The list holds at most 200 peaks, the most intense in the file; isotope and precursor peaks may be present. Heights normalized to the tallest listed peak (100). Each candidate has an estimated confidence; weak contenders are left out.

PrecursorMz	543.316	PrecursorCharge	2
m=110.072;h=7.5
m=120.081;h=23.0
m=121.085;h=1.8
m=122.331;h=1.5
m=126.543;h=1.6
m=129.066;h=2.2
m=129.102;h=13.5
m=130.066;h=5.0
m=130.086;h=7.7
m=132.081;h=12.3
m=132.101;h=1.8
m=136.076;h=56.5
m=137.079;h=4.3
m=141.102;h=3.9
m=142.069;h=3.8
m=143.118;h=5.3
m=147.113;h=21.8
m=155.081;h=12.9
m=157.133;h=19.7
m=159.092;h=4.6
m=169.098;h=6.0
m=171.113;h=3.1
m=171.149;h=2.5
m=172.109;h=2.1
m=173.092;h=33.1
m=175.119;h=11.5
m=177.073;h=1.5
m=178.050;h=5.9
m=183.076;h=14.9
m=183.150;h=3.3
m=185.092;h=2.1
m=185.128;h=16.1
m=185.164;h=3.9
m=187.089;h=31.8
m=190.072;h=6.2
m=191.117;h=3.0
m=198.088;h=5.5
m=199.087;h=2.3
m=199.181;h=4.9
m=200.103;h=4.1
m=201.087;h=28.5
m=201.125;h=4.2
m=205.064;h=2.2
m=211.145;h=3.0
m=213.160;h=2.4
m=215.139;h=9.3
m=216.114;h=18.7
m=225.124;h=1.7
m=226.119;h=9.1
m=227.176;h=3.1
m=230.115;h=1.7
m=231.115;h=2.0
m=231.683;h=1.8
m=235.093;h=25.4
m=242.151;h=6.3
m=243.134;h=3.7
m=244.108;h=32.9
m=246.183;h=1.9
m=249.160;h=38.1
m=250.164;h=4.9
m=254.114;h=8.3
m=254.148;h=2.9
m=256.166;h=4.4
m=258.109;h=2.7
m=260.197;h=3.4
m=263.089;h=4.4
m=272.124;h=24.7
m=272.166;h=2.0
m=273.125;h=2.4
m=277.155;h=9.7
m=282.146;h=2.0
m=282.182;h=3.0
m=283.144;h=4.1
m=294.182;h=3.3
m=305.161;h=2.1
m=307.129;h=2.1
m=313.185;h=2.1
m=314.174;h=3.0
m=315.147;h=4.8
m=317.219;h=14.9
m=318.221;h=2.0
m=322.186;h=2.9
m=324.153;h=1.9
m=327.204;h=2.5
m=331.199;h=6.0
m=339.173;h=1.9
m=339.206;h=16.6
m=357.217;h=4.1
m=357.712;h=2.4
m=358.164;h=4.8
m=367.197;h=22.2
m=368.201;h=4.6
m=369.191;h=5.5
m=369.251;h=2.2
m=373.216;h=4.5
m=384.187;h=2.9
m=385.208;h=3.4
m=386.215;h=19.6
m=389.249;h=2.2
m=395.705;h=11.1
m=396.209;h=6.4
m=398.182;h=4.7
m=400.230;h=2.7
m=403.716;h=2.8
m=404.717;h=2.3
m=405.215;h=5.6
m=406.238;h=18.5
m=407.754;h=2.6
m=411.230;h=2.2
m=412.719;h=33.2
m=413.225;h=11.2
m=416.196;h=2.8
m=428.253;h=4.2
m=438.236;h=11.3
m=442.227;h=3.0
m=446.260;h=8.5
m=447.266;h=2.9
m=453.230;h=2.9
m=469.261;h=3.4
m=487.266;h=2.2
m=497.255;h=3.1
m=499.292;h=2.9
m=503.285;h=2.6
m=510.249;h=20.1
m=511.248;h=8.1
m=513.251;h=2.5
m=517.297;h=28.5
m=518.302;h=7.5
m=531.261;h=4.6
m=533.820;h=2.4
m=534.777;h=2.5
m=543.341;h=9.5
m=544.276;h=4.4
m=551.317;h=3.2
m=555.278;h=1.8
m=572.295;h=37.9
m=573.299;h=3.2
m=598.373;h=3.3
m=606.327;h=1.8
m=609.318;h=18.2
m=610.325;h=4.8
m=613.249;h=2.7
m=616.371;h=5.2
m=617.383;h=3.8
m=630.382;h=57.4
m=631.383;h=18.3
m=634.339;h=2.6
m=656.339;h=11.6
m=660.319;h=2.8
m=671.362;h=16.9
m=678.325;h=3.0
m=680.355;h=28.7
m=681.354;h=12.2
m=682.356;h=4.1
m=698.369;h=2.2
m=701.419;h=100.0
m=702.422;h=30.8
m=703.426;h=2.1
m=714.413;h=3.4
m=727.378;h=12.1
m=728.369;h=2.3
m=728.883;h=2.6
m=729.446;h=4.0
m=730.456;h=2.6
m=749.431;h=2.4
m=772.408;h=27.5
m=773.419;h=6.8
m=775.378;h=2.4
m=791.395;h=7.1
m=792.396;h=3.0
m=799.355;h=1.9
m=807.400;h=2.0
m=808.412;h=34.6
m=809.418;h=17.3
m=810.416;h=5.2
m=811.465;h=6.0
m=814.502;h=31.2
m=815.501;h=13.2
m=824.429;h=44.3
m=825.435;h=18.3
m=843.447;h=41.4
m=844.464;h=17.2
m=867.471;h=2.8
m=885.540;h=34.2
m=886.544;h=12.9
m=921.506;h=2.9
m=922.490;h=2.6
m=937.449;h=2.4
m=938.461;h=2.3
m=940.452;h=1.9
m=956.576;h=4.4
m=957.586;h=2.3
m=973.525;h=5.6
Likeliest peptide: EAALALAEGLK
Reliability: 0.99
PTMs: none; Chemical formula: C48H84N12O16; Matched intensity: 37%; Bonds covered: 10 of 10; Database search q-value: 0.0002; Neutral mass: 1084.617 Da; Residues whose order the peaks leave open: none
Ion assignments:
y1-H2O 129.102
y1-NH3 130.086
y1 147.113
a2 173.092
b2-H2O 183.076
b2 201.087
b3-H2O 254.114
internal-AAL 256.166
internal-AEG 258.109
y2 260.197
b3 272.124
b3 iso1 273.125
internal-LAE 314.174
y3 317.219
y3 iso1 318.221
internal-AALA 327.204
b4-H2O 367.197
b4-H2O iso1 368.201
internal-ALAL 369.251
b4 385.208
y8++ 407.754
y4-H2O 428.253
b5-H2O 438.236
y4 446.260
y4 iso1 447.266
y5-H2O 499.292
y5 517.297
y5 iso1 518.302
b6-H2O 551.317
y6 630.382
y6 iso1 631.383
y7 701.419
y7 iso1 702.422
y7 iso2 703.426
b9-H2O 808.412
b9-H2O iso1 809.418
b9-H2O iso2 810.416
y8 814.502
y8 iso1 815.501
y9 885.540
y9 iso1 886.544
b10-H2O 921.506
y10 956.576
y10 iso1 957.586
Looks chimeric with: YLQAVGMFR/2 at m/z 542.79, with y1 175.119, b2 277.155, y2 322.186, b3 405.215, y3 453.230, y4 510.249, y5 609.318, y6 680.355

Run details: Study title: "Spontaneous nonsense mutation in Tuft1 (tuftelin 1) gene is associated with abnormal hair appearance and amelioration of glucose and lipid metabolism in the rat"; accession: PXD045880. Sample from Rattus norvegicus. The sample: strain: BXH6 recombinant inbred; material: liver; genotype: wild type. The protein sample was treated with trypsin for digestion. Mass spectrometer Orbitrap Exploris 480, fragmentation HCD.